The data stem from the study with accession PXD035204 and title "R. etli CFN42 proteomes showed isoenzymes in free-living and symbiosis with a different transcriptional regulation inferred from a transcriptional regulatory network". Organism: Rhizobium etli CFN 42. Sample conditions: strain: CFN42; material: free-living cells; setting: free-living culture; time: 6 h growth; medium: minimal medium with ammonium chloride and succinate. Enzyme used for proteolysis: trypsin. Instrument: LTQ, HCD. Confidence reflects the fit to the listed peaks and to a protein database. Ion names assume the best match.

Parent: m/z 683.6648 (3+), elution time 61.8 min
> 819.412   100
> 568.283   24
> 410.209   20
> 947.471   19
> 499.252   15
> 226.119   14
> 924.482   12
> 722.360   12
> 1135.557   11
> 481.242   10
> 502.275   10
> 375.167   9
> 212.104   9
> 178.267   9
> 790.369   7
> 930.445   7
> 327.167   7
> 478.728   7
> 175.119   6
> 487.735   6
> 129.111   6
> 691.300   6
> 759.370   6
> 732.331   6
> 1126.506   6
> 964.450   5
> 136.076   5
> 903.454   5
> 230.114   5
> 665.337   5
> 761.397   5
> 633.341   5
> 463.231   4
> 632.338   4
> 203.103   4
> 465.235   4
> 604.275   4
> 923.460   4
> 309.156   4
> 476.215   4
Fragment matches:
175.119	y(1) +R
502.275	y(4) +AQQ
665.337	y(5) +Y
722.360	y(6) +G
819.412	y(7) +P
410.209	y(7)++
947.471	y(8) +Q
226.119	b(2) +PQ
327.167	b(3) +T
499.252	b(5) +TA
759.370	b(7) +PY
930.445	y(8)-NH3
309.156	b(3)-H2O
481.242	b(5)-H2O
203.103	internal TT
212.104	internal QT-H2O
230.114	internal QT
375.167	internal PYN
476.215	internal PYNT
604.275	internal PYNTQ
732.331	internal PYNTQQ
136.076	Imm-Y
Assignment: PQTTAPYNTQQPGYAQQR
ID confidence: confident
Elemental formula: C88H133N27O30 | Mass error: +0.7 ppm | Matched intensity: 68% | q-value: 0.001 | Source protein: Hypothetical conserved protein (RHE_PB00141, Q2K269) | Precursor neutral mass: 2047.973 Da | Order taken from the database: P1-Q2, T4-A5, P6-Y7, N8-Q10, A15-Q17